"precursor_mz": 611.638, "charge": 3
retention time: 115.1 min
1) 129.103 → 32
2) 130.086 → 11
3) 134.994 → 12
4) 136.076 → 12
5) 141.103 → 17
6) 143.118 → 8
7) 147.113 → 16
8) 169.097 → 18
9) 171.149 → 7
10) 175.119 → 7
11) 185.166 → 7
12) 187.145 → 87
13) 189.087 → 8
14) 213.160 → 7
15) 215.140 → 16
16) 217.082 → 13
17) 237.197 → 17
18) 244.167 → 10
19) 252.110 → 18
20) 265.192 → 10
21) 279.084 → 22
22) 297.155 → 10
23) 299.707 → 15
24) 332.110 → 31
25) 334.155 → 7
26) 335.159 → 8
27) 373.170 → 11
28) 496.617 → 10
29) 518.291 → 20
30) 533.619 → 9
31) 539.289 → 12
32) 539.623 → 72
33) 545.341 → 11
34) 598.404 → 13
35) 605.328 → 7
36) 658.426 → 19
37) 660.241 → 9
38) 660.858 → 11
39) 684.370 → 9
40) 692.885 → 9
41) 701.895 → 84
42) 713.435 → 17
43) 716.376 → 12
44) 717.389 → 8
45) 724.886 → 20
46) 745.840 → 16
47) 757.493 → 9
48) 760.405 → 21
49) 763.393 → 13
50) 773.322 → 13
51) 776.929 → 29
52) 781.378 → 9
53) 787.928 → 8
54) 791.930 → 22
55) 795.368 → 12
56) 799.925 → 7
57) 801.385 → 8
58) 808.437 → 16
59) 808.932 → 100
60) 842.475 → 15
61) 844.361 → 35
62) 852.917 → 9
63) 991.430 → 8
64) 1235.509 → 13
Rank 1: C[+39.9949]SDTRGIAFEDVRVPK, 65%
Precursor neutral mass: 1831.892 Da
Peak labels:
y1	147.113
y2	244.167
y5	598.404
y5²⁺	299.707
y6	713.435
y7	842.475
y13³⁺	496.617
b6	660.241
b7	773.322
b8	844.361
b9	991.430
b11	1235.509
b13²⁺	745.840
b14²⁺	795.368
y1-H2O	129.103
y1-NH3	130.086

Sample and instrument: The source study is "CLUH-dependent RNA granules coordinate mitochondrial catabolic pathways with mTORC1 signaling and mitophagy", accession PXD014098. The sample under study is from Mus musculus. Recorded for this sample: material: primary hepatocytes; genotype: liver-specific Cluh knockout. Enzymatic digestion was performed using trypsin. MS2 spectra: HCD, acquired on Q Exactive.